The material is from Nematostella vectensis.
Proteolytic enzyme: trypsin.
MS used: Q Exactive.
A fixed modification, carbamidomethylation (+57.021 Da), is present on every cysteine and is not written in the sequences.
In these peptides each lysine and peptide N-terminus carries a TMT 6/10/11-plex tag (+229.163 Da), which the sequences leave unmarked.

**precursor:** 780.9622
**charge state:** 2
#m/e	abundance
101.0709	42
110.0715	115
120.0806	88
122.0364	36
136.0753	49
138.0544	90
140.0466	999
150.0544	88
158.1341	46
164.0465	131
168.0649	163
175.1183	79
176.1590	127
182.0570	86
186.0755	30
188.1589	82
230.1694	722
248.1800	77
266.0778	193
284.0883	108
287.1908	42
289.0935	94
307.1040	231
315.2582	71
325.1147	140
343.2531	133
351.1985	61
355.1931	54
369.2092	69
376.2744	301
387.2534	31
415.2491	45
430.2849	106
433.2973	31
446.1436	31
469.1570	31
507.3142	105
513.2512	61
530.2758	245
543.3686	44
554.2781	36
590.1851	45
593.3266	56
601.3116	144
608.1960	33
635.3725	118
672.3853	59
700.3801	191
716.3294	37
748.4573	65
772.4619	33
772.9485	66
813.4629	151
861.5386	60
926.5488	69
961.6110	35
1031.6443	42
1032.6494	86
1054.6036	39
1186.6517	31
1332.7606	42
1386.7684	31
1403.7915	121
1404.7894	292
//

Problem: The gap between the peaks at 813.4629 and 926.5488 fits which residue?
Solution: The distance between the peaks is 113.0859, which fits the residue mass of leucine or isoleucine (L/I), 113.0841.

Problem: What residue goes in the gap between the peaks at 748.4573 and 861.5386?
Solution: Difference 113.0813, in line with leucine or isoleucine (L/I) (residue mass 113.0841).

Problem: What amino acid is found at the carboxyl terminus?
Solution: Lysine, i.e. K.

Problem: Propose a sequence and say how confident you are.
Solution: {"GQDAVLIQMK": "99%"}

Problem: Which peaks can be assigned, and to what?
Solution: imm(Q) at 101.07, intact tag at 230.17, b1 at 287.19, y1 at 376.27, a2 at 387.25, b2 at 415.25, y2 at 507.31, b3-NH3 at 513.25, b3 at 530.28, b4 at 601.31, y3 at 635.37, a5 at 672.39, b5 at 700.38, y4 at 748.46, b6 at 813.46, y5 at 861.54, b7 at 926.55, y7 at 1031.64, b8 at 1054.60